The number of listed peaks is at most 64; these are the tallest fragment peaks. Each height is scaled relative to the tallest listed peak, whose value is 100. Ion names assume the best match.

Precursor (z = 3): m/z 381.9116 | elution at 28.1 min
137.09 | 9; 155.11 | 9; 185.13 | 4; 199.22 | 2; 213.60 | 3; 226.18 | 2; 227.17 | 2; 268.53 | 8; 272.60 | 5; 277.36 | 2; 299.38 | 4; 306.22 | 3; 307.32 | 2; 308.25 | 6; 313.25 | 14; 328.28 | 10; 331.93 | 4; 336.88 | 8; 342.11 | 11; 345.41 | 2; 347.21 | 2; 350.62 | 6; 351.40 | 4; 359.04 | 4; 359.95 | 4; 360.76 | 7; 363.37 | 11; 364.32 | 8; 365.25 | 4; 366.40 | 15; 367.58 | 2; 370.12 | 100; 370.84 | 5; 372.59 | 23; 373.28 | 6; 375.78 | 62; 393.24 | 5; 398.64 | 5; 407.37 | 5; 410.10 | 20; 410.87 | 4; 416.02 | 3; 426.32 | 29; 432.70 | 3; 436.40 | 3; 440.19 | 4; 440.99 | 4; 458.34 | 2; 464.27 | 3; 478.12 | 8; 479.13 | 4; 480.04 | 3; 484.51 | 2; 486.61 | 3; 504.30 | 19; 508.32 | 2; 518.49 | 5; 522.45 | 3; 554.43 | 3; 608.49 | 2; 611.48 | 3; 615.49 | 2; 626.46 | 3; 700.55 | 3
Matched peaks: y_1 at 185.13 | y_2 at 313.25 | y_3 at 426.32 | y_4 at 554.43 | y_5 at 611.48 | y_8^2+ at 504.30 | y_8^3+ at 336.88 | b_2^2+ at 137.09 | parent-H2O^3+ at 375.78
Top hit: K(+8)K(+8)LFGQLQR(+10) (99%)
Elemental formula: C33[13C]18H88N8[15N]8O12
Error: -0.4 ppm
Matched intensity: 28%
Backbone bonds with an ion: 7 of 8
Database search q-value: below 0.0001
Neutral mass: 1142.713 Da
Stretches of unproven order: L3-F4

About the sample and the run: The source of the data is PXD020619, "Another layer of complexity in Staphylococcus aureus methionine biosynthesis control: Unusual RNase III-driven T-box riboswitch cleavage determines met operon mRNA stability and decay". Biological source: Staphylococcus aureus subsp. aureus str. Newman. The protease used was trypsin. Fragment ions were generated by CID. Low-resolution MS/MS; allow 0.5 m/z on fragment masses.